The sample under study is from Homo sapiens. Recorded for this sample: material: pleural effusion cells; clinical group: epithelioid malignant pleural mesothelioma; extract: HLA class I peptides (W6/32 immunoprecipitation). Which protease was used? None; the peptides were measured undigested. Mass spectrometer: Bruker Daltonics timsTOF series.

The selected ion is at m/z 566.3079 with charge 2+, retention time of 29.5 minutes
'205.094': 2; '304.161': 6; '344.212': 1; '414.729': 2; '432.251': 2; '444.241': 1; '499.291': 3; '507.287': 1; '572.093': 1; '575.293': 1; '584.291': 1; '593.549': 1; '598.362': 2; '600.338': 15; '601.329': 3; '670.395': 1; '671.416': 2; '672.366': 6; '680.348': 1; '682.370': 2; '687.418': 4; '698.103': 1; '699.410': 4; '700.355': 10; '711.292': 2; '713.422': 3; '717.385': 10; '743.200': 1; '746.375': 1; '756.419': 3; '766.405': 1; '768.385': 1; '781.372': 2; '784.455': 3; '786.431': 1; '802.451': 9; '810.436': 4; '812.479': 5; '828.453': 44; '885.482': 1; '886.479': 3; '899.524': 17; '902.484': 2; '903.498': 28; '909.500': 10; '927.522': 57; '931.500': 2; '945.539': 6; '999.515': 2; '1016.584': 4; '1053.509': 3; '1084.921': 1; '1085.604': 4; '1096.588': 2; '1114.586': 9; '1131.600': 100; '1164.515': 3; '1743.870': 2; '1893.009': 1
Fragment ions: 1131.600 is precursor, 927.522 is b8, 828.453 is b7, 903.498 is y7, 899.524 is a8, 700.355 is b6, 909.500 is b8-H2O, 802.451 is y6, 304.161 is y2, 672.366 is a6, 687.418 is y5, 1016.584 is y8, 810.436 is b7-H2O, 886.479 is y7-NH3, 499.291 is internal DRVK, 784.455 is y6-H2O, 432.251 is y3, 205.094 is y1, 414.729 is b7 2+, 885.482 is y7-H2O, 670.395 is y5-NH3, 344.212 is y5 2+
Top candidate: DLTDRVKVW 0.99
Modifications: none
Elemental formula: C51H82N14O15
Calculated monoisotopic mass: 1130.6084 Da
Error: -6.3 ppm
Bonds covered: 7 of 8
Protein: Aquaporin-1 (AQP1, P29972)
Location: 237-245
Measured neutral mass: 1130.601 Da
Residues whose order the peaks leave open: R5-V6